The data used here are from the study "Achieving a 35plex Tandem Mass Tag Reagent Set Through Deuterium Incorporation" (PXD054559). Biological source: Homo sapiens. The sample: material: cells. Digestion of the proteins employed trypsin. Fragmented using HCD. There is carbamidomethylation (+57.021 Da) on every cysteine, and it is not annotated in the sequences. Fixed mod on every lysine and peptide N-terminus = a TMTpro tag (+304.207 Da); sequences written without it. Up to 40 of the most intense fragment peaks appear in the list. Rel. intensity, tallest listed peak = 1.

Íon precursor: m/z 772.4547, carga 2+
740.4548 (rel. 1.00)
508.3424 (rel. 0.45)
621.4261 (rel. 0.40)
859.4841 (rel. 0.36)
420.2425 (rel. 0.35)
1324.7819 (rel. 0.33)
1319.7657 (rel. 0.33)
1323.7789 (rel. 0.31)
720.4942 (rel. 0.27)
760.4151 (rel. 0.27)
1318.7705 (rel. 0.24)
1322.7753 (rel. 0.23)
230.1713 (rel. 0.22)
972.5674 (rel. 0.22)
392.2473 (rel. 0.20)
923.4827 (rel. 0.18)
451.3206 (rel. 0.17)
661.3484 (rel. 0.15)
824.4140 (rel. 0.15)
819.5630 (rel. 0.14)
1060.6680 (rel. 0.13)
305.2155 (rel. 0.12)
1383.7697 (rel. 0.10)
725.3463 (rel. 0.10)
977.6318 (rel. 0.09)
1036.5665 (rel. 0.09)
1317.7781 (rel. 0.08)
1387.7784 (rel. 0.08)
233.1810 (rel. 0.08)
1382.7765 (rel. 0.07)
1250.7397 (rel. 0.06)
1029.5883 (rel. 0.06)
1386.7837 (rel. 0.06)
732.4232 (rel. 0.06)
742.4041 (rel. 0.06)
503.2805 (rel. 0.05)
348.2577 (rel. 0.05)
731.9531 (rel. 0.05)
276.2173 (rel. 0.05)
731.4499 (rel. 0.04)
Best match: DM[Oxidation]GTVVLGK, very strong
Modifications: oxidation on M2 | Precursor mass error: +0.8 ppm | Matched intensity: 66%
Peak identities:
740.4548 (rel. 1.00) <parent-64^2>
508.3424 (rel. 0.45) <y2>
621.4261 (rel. 0.40) <y3>
859.4841 (rel. 0.36) <b6-64>
420.2425 (rel. 0.35) <b1>
1324.7819 (rel. 0.33) <?>
1319.7657 (rel. 0.33) <?>
1323.7789 (rel. 0.31) <?>
720.4942 (rel. 0.27) <y4>
760.4151 (rel. 0.27) <b5-64>
1318.7705 (rel. 0.24) <?>
1322.7753 (rel. 0.23) <?>
230.1713 (rel. 0.22) <?>
972.5674 (rel. 0.22) <b7-64>
392.2473 (rel. 0.20) <a1>
923.4827 (rel. 0.18) <b6>
451.3206 (rel. 0.17) <y1>
661.3484 (rel. 0.15) <b4-64>
824.4140 (rel. 0.15) <b5>
819.5630 (rel. 0.14) <y5>
1060.6680 (rel. 0.13) <y8-64>
305.2155 (rel. 0.12) <whole tag>
1383.7697 (rel. 0.10) <?>
725.3463 (rel. 0.10) <b4>
977.6318 (rel. 0.09) <y7>
1036.5665 (rel. 0.09) <b7>
1317.7781 (rel. 0.08) <?>
1387.7784 (rel. 0.08) <?>
233.1810 (rel. 0.08) <?>
1382.7765 (rel. 0.07) <?>
1250.7397 (rel. 0.06) <?>
1029.5883 (rel. 0.06) <b8-64>
1386.7837 (rel. 0.06) <?>
732.4232 (rel. 0.06) <?>
742.4041 (rel. 0.06) <?>
503.2805 (rel. 0.05) <b2-64>
348.2577 (rel. 0.05) <?>
731.9531 (rel. 0.05) <?>
276.2173 (rel. 0.05) <?>
731.4499 (rel. 0.04) <?>